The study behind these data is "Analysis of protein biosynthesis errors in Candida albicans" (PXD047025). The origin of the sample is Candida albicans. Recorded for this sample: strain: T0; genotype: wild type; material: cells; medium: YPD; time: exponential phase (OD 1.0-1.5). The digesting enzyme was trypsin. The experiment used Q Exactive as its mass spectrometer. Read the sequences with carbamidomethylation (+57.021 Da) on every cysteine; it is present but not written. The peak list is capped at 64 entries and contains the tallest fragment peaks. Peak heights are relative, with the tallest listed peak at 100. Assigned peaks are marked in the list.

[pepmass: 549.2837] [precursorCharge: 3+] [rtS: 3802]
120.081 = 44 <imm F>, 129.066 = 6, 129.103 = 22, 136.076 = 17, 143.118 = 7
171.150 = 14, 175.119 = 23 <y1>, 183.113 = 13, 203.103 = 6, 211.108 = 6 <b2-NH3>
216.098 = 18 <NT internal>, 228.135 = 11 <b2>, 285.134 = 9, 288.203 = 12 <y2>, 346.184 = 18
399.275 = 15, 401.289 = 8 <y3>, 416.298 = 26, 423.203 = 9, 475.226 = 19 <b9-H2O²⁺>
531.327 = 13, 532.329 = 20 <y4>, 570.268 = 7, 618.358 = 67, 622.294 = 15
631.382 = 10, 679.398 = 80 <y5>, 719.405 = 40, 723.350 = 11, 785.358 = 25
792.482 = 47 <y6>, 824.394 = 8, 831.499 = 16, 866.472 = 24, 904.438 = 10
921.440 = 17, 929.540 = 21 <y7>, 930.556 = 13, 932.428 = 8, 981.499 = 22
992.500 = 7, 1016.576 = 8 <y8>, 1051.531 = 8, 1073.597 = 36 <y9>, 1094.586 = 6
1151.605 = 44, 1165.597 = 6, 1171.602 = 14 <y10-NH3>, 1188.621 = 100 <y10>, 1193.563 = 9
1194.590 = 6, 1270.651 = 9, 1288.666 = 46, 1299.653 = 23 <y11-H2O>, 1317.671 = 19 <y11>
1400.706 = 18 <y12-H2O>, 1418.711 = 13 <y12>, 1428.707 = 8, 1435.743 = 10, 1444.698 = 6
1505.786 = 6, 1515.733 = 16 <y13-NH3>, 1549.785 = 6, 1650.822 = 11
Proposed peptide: INTEN[+0.9840]GSHIFMILR [high]
Modified residues: deamidation on N5; Elemental formula: C72H116N20O22S; Calculated monoisotopic mass: 1644.8294 Da; Backbone bonds with an ion: 12 of 13; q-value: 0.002; Source protein: Hsp90 cochaperone (SBA1, A0A1D8PQ94); Order not fixed by the main ion series: I1-N2